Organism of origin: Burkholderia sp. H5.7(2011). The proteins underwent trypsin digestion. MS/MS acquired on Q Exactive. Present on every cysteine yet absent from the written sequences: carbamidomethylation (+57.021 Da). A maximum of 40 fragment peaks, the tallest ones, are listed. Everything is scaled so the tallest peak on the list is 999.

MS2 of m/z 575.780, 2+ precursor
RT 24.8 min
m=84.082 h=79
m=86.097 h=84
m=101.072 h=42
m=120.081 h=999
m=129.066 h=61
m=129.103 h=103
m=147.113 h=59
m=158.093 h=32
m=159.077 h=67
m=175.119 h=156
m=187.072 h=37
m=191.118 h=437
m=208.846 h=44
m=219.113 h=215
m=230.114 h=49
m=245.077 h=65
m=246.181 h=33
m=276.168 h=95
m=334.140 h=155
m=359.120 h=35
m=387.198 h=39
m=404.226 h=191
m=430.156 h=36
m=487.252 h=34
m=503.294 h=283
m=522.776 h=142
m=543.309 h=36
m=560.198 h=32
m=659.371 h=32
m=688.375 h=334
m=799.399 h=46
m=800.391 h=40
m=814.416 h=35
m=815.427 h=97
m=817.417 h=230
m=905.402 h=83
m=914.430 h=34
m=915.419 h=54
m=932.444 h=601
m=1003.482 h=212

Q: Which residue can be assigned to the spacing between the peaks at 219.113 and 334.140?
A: The separation is 115.027, consistent with aspartate (D) at residue mass 115.027.

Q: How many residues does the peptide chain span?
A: A total of 10 residues.

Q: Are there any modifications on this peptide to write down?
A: No, none.

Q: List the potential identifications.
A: FADENAVQTR, near certain

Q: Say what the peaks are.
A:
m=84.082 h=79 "unknown"
m=86.097 h=84 "unknown"
m=101.072 h=42 "imm(Q)"
m=120.081 h=999 "imm(F)"
m=129.066 h=61 "unknown"
m=129.103 h=103 "unknown"
m=147.113 h=59 "unknown"
m=158.093 h=32 "y1-NH3"
m=159.077 h=67 "internal AD-CO"
m=175.119 h=156 "y1"
m=187.072 h=37 "internal AD"
m=191.118 h=437 "a2"
m=208.846 h=44 "unknown"
m=219.113 h=215 "b2"
m=230.114 h=49 "internal QT"
m=245.077 h=65 "internal DE"
m=246.181 h=33 "unknown"
m=276.168 h=95 "y2"
m=334.140 h=155 "b3"
m=359.120 h=35 "internal DEN"
m=387.198 h=39 "y3-NH3"
m=404.226 h=191 "y3"
m=430.156 h=36 "internal ADEN"
m=487.252 h=34 "unknown"
m=503.294 h=283 "y4"
m=522.776 h=142 "unknown"
m=543.309 h=36 "unknown"
m=560.198 h=32 "b5-NH3"
m=659.371 h=32 "unknown"
m=688.375 h=334 "y6"
m=799.399 h=46 "unknown"
m=800.391 h=40 "y7-NH3"
m=814.416 h=35 "unknown"
m=815.427 h=97 "unknown"
m=817.417 h=230 "y7"
m=905.402 h=83 "unknown"
m=914.430 h=34 "y8-H2O"
m=915.419 h=54 "y8-NH3"
m=932.444 h=601 "y8"
m=1003.482 h=212 "y9"

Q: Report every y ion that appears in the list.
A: y1, y2, y3, y4, y6, y7, y8 and y9.

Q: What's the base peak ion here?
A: The peak at m/z 120.081 is assigned to imm(F), which represents the immonium ion of phenylalanine.

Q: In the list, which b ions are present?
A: b2 and b3.